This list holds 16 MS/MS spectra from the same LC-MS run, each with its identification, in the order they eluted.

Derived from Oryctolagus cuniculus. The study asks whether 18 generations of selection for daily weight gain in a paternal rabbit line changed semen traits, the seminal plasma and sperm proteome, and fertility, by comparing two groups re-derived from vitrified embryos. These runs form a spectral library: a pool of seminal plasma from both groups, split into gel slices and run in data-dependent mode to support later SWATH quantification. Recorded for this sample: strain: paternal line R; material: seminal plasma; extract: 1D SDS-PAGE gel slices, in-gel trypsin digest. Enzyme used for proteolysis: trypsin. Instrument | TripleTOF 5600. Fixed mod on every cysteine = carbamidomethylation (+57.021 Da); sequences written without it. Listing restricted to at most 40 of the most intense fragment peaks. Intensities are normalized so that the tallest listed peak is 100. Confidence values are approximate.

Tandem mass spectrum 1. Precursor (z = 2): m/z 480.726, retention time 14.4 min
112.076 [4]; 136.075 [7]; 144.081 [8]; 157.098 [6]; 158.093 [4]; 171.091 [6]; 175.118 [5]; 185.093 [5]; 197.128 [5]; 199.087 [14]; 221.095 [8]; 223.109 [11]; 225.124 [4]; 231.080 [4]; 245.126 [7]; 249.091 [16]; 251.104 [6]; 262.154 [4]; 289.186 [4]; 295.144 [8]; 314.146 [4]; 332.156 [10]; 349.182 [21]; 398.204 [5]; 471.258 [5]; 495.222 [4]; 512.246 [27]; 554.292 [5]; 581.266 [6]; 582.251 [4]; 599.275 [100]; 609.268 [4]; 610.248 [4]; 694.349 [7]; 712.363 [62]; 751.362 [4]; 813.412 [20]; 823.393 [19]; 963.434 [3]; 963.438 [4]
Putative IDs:
  M(ox)TLSYSSR (0.99)
Modified residues: oxidation on M1 | Protein: CUB domain-containing protein (LOC103351441, A0A5F9C668) | Position in protein: 393-400 | Species: Oryctolagus cuniculus | Precursor neutral mass: 959.437 Da
Ion assignments: [(599.275, "y5"), (712.363, "y6"), (512.246, "y4"), (349.182, "y3"), (813.412, "y7"), (249.091, "b2"), (223.109, "int(SY-CO)"), (332.156, "y3-NH3"), (221.095, "a2"), (245.126, "y2-NH3"), (694.349, "y6-H2O"), (136.075, "Imm-Y"), (581.266, "y5-H2O"), (251.104, "int(SY)"), (175.118, "y1"), (185.093, "b2-CH4SO"), (398.204, "y7-H2O 2+"), (158.093, "y1-NH3"), (262.154, "y2"), (231.080, "b2-H2O"), (495.222, "y4-NH3"), (582.251, "y5-NH3")]

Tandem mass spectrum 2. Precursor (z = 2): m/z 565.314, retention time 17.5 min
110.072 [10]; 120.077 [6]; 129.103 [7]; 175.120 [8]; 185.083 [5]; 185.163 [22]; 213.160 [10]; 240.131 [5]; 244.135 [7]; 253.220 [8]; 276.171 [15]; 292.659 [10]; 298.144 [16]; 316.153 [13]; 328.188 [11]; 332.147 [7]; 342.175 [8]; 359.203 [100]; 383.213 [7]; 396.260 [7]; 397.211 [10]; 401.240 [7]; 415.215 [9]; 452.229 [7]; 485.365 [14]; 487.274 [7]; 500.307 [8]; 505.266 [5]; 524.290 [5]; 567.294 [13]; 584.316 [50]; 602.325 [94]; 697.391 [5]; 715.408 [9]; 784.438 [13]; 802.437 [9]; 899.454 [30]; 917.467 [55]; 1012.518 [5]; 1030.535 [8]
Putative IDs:
  VLDSLPQTTR (0.99)
Modified residues: none | Precursor neutral mass: 1128.613 Da
Ion assignments: [(359.203, "y3-H2O"), (602.325, "y5"), (917.467, "y8"), (584.316, "y5-H2O"), (899.454, "y8-H2O"), (185.163, "a2"), (276.171, "y2"), (784.438, "y7-H2O"), (328.188, "b3"), (213.160, "b2"), (292.659, "y5-H2O 2+"), (397.211, "b4-H2O"), (415.215, "b4"), (802.437, "y7"), (715.408, "y6"), (1030.535, "y9"), (175.120, "y1"), (505.266, "y4"), (697.391, "y6-H2O")]

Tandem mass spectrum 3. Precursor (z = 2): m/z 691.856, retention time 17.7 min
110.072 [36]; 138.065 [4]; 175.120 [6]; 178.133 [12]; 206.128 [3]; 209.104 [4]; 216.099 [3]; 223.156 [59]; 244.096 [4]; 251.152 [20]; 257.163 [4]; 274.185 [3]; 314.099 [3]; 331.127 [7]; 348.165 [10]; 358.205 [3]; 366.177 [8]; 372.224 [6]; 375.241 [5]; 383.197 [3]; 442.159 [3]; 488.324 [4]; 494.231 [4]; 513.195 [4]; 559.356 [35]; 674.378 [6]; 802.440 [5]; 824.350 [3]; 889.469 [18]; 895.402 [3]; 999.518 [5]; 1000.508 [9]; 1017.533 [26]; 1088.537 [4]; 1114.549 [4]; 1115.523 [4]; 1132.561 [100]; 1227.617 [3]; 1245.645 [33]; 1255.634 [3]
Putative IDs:
  HIDQSQDALTVR (0.99)
Modified residues: none | Protein: Adhesion G-protein coupled receptor G2 (ADGRG2, G1SSU5) | Position in protein: 543-554 | Species: Oryctolagus cuniculus | Precursor neutral mass: 1381.697 Da
Ion assignments: [(1132.561, "y10"), (223.156, "a2"), (110.072, "Imm-H"), (559.356, "y5"), (1245.645, "y11"), (1017.533, "y9"), (251.152, "b2"), (889.469, "y8"), (348.165, "b3-H2O"), (1000.508, "y9-NH3"), (366.177, "b3"), (331.127, "int(DQS)"), (175.120, "y1"), (674.378, "y6"), (802.440, "y7"), (375.241, "y3"), (999.518, "y9-H2O"), (1114.549, "y10-H2O"), (257.163, "y2-NH3"), (494.231, "b4"), (1115.523, "y10-NH3"), (488.324, "y4"), (358.205, "y3-NH3"), (274.185, "y2"), (824.350, "b7"), (895.402, "b8"), (216.099, "int(QS)"), (1227.617, "y11-H2O")]

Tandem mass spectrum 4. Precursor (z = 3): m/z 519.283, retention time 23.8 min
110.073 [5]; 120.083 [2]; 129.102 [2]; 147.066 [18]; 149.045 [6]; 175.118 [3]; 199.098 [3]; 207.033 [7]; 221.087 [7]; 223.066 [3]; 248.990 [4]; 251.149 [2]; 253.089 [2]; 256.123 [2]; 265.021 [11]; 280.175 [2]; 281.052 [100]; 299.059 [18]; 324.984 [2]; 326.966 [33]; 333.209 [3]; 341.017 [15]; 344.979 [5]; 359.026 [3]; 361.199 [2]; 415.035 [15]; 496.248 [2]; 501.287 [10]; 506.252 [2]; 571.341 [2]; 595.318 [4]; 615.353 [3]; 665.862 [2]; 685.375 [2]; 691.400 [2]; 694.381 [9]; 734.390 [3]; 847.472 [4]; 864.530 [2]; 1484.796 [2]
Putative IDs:
  APGTLDHLYGTVRR (0.90)
Modified residues: none | Protein: Prominin 2 (PROM2, G1SMB9) | Position in protein: 56-69 | Species: Oryctolagus cuniculus | Precursor neutral mass: 1554.827 Da
Ion assignments: [(501.287, "y8 2+"), (694.381, "y12 2+"), (110.073, "Imm-H"), (847.472, "y7-NH3"), (175.118, "y1"), (734.390, "y6-NH3"), (615.353, "y10 2+"), (665.862, "y11 2+"), (685.375, "y12-H2O 2+"), (571.341, "y5-NH3"), (1484.796, "y13")]

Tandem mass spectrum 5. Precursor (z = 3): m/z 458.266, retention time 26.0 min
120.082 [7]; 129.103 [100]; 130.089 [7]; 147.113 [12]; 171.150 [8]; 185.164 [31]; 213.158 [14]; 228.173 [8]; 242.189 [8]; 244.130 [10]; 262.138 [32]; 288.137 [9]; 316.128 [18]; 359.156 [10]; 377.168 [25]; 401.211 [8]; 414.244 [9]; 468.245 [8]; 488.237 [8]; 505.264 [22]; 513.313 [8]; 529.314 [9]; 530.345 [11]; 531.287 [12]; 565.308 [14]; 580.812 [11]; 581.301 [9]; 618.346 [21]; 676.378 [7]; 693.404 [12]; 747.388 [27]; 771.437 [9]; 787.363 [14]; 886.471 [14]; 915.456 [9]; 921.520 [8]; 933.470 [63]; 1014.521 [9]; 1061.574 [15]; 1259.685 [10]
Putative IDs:
  LVVKWELKDDK (0.99)
Modified residues: none | Protein: NPC intracellular cholesterol transporter 2 (NPC2, A0A5F9DW63) | Position in protein: 125-135 | Species: Oryctolagus cuniculus | Precursor neutral mass: 1371.776 Da
Ion assignments: [(129.103, "y1-H2O"), (933.470, "y7"), (262.138, "y2"), (185.164, "a2"), (747.388, "y6"), (377.168, "y3"), (505.264, "y4"), (618.346, "y5"), (316.128, "int(WE)"), (1061.574, "y8"), (213.158, "b2"), (147.113, "y1"), (531.287, "y8 2+"), (580.812, "y9 2+"), (244.130, "y2-H2O"), (1259.685, "y10"), (359.156, "y3-H2O"), (915.456, "y7-H2O"), (488.237, "y4-NH3")]

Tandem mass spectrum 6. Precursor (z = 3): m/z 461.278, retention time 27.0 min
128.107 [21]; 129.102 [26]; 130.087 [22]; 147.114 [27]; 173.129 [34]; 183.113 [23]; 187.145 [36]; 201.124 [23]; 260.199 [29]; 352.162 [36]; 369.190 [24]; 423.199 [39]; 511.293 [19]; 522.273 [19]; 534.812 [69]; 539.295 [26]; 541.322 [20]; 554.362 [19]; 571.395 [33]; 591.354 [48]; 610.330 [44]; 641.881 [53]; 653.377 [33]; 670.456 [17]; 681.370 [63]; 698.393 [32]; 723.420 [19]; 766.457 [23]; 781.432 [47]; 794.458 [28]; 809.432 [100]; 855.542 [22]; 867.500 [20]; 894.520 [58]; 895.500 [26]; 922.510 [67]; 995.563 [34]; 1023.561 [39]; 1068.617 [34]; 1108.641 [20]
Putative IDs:
  VTLPDRAVAAQLK (0.90)
Modified residues: none | Precursor neutral mass: 1380.812 Da
Ion assignments: [(534.812, "y10 2+"), (641.881, "y12 2+"), (591.354, "y11 2+"), (610.330, "int(PDRAVA)"), (173.129, "a2"), (1068.617, "y10"), (260.199, "y2"), (147.114, "y1"), (539.295, "int(PDRAV)"), (129.102, "y1-H2O"), (369.190, "int(PDR)"), (201.124, "b2"), (183.113, "b2-H2O"), (130.087, "y1-NH3")]

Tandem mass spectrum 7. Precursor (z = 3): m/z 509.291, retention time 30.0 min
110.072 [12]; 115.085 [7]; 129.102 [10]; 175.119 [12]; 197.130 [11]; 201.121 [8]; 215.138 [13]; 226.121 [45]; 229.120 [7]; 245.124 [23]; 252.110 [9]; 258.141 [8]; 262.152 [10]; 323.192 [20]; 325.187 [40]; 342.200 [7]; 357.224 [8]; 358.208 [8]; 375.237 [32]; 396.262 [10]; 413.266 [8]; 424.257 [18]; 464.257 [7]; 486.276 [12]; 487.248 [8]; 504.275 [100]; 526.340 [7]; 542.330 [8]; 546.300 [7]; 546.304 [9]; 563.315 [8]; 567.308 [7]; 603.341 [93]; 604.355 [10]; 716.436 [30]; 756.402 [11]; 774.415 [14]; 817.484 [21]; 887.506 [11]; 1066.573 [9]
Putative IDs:
  VPQVSTPTLVEISR (0.99)
Modified residues: none | Protein: Albumin (ALB, P49065) | Position in protein: 439-452 | Species: Oryctolagus cuniculus | Precursor neutral mass: 1524.851 Da
Ion assignments: [(504.275, "y4"), (603.341, "y5"), (226.121, "int(PQ)"), (325.187, "b3"), (375.237, "y3"), (716.436, "y6"), (245.124, "y2-NH3"), (817.484, "y7"), (424.257, "b4"), (215.138, "int(TL)"), (175.119, "y1"), (486.276, "y4-H2O"), (197.130, "b2"), (262.152, "y2"), (396.262, "a4"), (358.208, "y3-NH3"), (357.224, "y3-H2O"), (487.248, "y4-NH3"), (229.120, "int(VE)")]

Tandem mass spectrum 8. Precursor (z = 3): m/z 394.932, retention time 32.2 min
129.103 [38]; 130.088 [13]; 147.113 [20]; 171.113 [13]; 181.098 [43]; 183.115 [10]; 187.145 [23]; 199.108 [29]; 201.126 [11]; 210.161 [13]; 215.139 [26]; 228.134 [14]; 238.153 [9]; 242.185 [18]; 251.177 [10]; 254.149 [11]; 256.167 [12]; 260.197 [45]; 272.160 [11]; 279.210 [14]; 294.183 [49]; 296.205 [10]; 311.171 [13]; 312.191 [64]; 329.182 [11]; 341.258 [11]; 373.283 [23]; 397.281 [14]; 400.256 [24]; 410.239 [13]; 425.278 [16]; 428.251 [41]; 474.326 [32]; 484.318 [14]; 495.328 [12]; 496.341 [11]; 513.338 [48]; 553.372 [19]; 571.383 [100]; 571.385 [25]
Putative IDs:
  LKVTAVPTLLK (0.99)
Modified residues: none | Protein: Thioredoxin domain-containing protein 17 (TXNDC17, G1TBW1) | Position in protein: 88-98 | Species: Oryctolagus cuniculus | Precursor neutral mass: 1181.774 Da
Ion assignments: [(571.383, "y5"), (312.191, "int(PTL)"), (294.183, "int(PTL-H2O)"), (513.338, "b5"), (260.197, "y2"), (181.098, "int(PT-H2O)"), (129.103, "y1-H2O"), (474.326, "y4"), (199.108, "int(PT)"), (215.139, "int(TL)"), (400.256, "int(KVTA)"), (373.283, "y3"), (187.145, "y3 2+"), (147.113, "y1"), (553.372, "y5-H2O"), (242.185, "b2"), (425.278, "b4-NH3"), (171.113, "int(AV)"), (130.088, "y1-NH3"), (495.328, "b5-H2O"), (254.149, "int(VTA-H2O)"), (272.160, "int(VTA)"), (341.258, "b3")]

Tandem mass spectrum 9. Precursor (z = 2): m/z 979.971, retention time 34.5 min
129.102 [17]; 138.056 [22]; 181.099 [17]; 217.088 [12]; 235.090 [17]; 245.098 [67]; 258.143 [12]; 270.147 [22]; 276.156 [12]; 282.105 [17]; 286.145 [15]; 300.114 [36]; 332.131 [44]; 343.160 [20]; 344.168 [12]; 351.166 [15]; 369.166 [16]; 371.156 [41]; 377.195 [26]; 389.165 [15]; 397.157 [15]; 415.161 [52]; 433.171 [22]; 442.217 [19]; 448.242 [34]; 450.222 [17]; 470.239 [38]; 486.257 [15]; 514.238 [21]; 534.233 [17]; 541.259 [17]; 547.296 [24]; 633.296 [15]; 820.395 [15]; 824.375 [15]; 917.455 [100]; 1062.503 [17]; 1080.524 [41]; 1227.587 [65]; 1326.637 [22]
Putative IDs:
  SIPM(ox)STVFYPSDAVATEK (0.90)
Modified residues: oxidation on M4 | Protein: Transketolase (TKT, G1TAH7) | Position in protein: 439-456 | Species: Oryctolagus cuniculus | Precursor neutral mass: 1957.927 Da
Ion assignments: [(917.455, "y9"), (1227.587, "y11"), (332.131, "int(PM(ox)S)"), (371.156, "int(PSDA)"), (1080.524, "y10"), (448.242, "y4"), (1326.637, "y12"), (514.238, "b5-H2O"), (541.259, "int(PSDAVA)"), (450.222, "y9-H2O 2+"), (1062.503, "y10-H2O"), (129.102, "y1-H2O"), (820.395, "y8"), (633.296, "b6"), (258.143, "y2-H2O"), (276.156, "y2")]

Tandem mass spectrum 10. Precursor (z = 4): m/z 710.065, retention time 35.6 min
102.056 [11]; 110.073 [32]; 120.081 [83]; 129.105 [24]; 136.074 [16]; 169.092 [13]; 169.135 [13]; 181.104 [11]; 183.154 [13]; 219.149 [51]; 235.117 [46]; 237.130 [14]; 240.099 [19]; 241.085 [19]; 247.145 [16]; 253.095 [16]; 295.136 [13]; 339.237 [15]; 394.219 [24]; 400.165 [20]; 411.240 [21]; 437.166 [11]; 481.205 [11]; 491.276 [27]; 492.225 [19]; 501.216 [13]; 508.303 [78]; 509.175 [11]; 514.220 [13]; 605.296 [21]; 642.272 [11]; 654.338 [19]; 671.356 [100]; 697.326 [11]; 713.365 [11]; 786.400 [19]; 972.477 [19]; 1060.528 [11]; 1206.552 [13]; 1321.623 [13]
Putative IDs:
  FVEENDGNM(ox)VDIHDFSSVDYPHVR (0.90)
Modified residues: oxidation on M9 | Protein: CD109 antigen (CD109, G1SR15) | Position in protein: 537-560 | Species: Oryctolagus cuniculus | Precursor neutral mass: 2836.231 Da
Ion assignments: [(671.356, "y5"), (120.081, "Imm-F"), (508.303, "y4"), (219.149, "a2"), (110.073, "Imm-H"), (491.276, "y4-NH3"), (394.219, "y3-NH3"), (411.240, "y3"), (400.165, "int(HDF)"), (654.338, "y5-NH3"), (972.477, "y8"), (786.400, "y6"), (247.145, "b2"), (253.095, "int(HD)"), (136.074, "Imm-Y"), (1321.623, "y11"), (102.056, "Imm-E"), (437.166, "int(DFSS)"), (481.205, "int(DIHD)")]

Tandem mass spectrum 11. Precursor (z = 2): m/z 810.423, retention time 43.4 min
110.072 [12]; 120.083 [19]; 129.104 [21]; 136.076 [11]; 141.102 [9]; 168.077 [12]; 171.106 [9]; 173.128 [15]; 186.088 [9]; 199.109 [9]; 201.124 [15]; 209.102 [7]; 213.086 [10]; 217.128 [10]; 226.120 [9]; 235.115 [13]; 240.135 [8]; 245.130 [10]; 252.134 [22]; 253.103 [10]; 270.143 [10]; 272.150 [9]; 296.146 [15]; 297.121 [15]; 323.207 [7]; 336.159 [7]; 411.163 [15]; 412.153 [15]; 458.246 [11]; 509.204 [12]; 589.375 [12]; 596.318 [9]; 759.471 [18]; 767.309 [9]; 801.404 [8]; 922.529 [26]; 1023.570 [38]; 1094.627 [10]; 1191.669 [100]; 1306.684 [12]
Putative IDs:
  QGQDPATYAVTSLLR (0.99)
Modified residues: none | Precursor neutral mass: 1618.831 Da
Ion assignments: [(1191.669, "y11"), (1023.570, "y9"), (922.529, "y8"), (252.134, "int(PAT-H2O)"), (759.471, "y7"), (411.163, "b4-H2O"), (412.153, "b4-NH3"), (297.121, "b3-NH3"), (173.128, "int(VT-CO)"), (201.124, "int(VT)"), (1306.684, "y12"), (168.077, "b2-H2O"), (509.204, "b5-NH3"), (589.375, "y5"), (136.076, "Imm-Y"), (270.143, "int(PAT)"), (213.086, "int(DP)"), (1094.627, "y10"), (186.088, "b2"), (801.404, "p-H2O 2+")]

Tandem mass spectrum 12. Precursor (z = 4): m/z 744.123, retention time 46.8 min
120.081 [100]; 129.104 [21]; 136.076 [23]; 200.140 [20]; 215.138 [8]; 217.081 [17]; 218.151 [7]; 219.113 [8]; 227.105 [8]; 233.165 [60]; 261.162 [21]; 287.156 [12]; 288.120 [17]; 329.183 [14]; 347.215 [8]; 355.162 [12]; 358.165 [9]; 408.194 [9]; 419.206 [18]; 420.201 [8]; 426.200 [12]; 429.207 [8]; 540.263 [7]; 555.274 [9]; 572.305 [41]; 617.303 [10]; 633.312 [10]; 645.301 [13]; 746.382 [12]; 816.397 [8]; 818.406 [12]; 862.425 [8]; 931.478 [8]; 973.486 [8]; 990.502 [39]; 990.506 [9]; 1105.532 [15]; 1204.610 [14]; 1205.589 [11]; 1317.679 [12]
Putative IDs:
  FLEDAKNLYQSEAFLVDFRDPEQAK (0.90)
Modified residues: none | Precursor neutral mass: 2972.463 Da
Ion assignments: [(120.081, "Imm-F"), (233.165, "a2"), (572.305, "y5"), (990.502, "y8"), (136.076, "Imm-Y"), (129.104, "y1-H2O"), (261.162, "b2"), (200.140, "y2-H2O"), (419.206, "int(DFR)"), (288.120, "int(SEA)"), (217.081, "int(SE)"), (1105.532, "y9"), (329.183, "y3-NH3"), (1204.610, "y10"), (818.406, "b7"), (355.162, "int(PEQ)"), (426.200, "int(PEQA)"), (1317.679, "y11"), (1205.589, "b10-NH3"), (555.274, "y5-NH3"), (429.207, "int(DAKN)"), (227.105, "int(PE)"), (219.113, "int(AF)"), (973.486, "y8-NH3"), (218.151, "y2")]

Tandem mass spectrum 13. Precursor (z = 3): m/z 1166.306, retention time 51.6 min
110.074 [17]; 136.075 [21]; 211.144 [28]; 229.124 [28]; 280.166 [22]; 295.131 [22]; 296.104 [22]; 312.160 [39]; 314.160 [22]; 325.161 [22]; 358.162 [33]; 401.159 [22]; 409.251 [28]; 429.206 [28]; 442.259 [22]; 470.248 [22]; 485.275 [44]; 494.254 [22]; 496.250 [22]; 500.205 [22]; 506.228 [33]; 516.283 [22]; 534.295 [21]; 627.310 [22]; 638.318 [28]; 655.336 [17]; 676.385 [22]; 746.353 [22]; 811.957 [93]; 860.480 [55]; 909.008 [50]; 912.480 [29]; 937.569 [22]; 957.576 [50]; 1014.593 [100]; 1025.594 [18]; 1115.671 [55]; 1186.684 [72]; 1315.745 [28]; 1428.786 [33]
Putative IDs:
  LKELALEDIEVTGTAPPPPPLEATGPALSTLSLR (0.90)
Modified residues: none | Protein: Monocyte differentiation antigen CD14 (CD14, Q28680) | Position in protein: 118-151 | Species: Oryctolagus cuniculus | Precursor neutral mass: 3495.896 Da
Ion assignments: [(1014.593, "y10"), (811.957, "y16 2+"), (1186.684, "y12"), (860.480, "y17 2+"), (957.576, "y9"), (909.008, "y18 2+"), (358.162, "int(LED)"), (1428.786, "y14"), (1315.745, "y13"), (534.295, "int(PPPLE)"), (1025.594, "b9")]

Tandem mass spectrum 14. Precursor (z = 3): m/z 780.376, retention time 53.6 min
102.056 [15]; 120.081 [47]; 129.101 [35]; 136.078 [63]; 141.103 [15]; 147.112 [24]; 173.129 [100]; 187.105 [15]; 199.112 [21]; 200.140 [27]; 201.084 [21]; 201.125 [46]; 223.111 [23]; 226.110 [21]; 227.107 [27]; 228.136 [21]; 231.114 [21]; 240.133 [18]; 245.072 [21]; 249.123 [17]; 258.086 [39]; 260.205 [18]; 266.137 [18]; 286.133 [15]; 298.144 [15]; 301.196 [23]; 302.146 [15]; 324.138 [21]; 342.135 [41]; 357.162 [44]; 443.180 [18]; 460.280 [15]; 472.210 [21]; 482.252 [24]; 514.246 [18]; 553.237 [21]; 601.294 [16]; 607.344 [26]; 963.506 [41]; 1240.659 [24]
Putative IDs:
  NLEDVLSYPEDTPCVFEALK (0.90)
Modified residues: only the fixed ones | Protein: Serpin family G member 1 (SERPING1, G1SCJ8) | Position in protein: 221-240 | Species: Oryctolagus cuniculus | Precursor neutral mass: 2338.106 Da
Ion assignments: [(136.078, "Imm-Y"), (120.081, "Imm-F"), (357.162, "int(PCV)"), (963.506, "y8"), (342.135, "int(PED)"), (129.101, "y1-H2O"), (200.140, "a2"), (607.344, "y5"), (147.112, "y1"), (482.252, "y8 2+"), (472.210, "b4"), (228.136, "b2"), (443.180, "int(PEDT)"), (460.280, "y4"), (102.056, "Imm-E")]

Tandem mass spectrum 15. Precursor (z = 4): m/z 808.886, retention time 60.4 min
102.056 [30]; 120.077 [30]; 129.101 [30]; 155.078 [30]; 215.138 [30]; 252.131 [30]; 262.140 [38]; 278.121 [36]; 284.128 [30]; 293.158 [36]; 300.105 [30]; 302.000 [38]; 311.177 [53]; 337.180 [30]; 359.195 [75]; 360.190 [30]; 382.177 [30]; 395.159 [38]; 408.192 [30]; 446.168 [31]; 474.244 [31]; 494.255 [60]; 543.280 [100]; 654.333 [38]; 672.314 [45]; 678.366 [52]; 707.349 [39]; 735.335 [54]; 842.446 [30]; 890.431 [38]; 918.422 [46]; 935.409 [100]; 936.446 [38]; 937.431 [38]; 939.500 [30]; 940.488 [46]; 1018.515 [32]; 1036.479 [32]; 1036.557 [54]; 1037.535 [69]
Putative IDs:
  NPVNYFAEIEQLAFDPSNM(ox)PPGIEPSPDK (0.90)
Modified residues: oxidation on M19 | Protein: Catalase (CAT, A0A5F9C2R4) | Position in protein: 333-361 | Species: Oryctolagus cuniculus | Precursor neutral mass: 3231.515 Da
Ion assignments: [(543.280, "y5"), (935.409, "b8"), (359.195, "y3"), (735.335, "b6"), (311.177, "b3"), (672.314, "y6"), (707.349, "a6"), (262.140, "y2"), (293.158, "b3-H2O"), (1018.515, "y10-H2O"), (446.168, "int(PSNM(ox))"), (102.056, "Imm-E"), (129.101, "y1-H2O"), (382.177, "int(YFA)"), (408.192, "b4-NH3")]

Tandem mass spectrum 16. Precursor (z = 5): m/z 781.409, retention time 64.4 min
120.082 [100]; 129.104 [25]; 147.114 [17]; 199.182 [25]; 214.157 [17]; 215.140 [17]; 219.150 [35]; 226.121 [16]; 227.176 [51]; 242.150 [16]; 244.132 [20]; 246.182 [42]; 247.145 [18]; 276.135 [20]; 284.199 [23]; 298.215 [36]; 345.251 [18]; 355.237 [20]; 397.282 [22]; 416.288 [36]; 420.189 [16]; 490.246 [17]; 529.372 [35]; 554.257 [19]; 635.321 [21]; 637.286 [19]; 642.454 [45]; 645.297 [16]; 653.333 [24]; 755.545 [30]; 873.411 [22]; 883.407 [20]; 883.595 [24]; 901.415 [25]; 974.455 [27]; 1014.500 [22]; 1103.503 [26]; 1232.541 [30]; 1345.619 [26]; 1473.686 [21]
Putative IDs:
  VFDKYM(ox)TISGFQIEETIDRETSGNLEQLLLAVVK (0.90)
Modified residues: oxidation on M6 | Protein: Annexin (ANXA5, G1TED6) | Position in protein: 209-242 | Species: Oryctolagus cuniculus | Precursor neutral mass: 3902.009 Da
Ion assignments: [(120.082, "Imm-F"), (227.176, "int(LL)"), (642.454, "y6"), (246.182, "y2"), (416.288, "y4"), (298.215, "int(LLA)"), (529.372, "y5"), (219.150, "a2"), (755.545, "y7"), (199.182, "int(LL-CO)"), (129.104, "y1-H2O"), (901.415, "b7"), (883.595, "y8"), (653.333, "b5"), (284.199, "int(LAV)"), (1014.500, "b8"), (397.282, "int(LLAV)"), (635.321, "b5-H2O"), (355.237, "int(QLL)"), (883.407, "b7-H2O"), (244.132, "int(DK)"), (276.135, "int(FQ)"), (345.251, "y3"), (247.145, "b2"), (214.157, "int(QI-CO)"), (147.114, "y1"), (215.140, "int(TI)"), (420.189, "int(SGFQ)"), (242.150, "int(QI)")]